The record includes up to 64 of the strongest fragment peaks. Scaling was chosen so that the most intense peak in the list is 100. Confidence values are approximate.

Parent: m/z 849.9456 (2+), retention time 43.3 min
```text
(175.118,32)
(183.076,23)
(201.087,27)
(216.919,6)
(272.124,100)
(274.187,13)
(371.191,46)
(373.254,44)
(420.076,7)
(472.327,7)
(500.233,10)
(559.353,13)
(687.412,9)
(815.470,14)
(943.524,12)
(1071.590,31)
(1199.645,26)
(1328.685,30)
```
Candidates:
  (+42.01)-SAAVEQQQQQSVVVR (confidence 99%)
Modified residues: acetylation on the N-terminus
Formula: C70H119N23O26
Theoretical neutral mass: 1697.8697 Da
Precursor mass error: +4.1 ppm
Share of listed intensity explained: 97%
Bonds covered: 13 of 14
Protein: Perilipin (plin2.S, A0A8J1LRV4)
Organism: Xenopus laevis
Precursor neutral mass: 1697.877 Da
Stretches of unproven order: S1-A2
Peaks accounted for: [(175.118, "y1"), (183.076, "b2-H2O"), (201.087, "b2"), (272.124, "b3"), (274.187, "y2"), (371.191, "b4"), (373.254, "y3"), (472.327, "y4"), (500.233, "b5"), (559.353, "y5"), (687.412, "y6"), (815.470, "y7"), (943.524, "y8"), (1071.590, "y9"), (1199.645, "y10"), (1328.685, "y11")]

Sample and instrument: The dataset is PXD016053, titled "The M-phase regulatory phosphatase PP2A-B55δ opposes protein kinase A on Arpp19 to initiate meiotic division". Sample from Xenopus laevis. Peptides were produced with trypsin as the protease. The peptides were measured on Q Exactive Plus.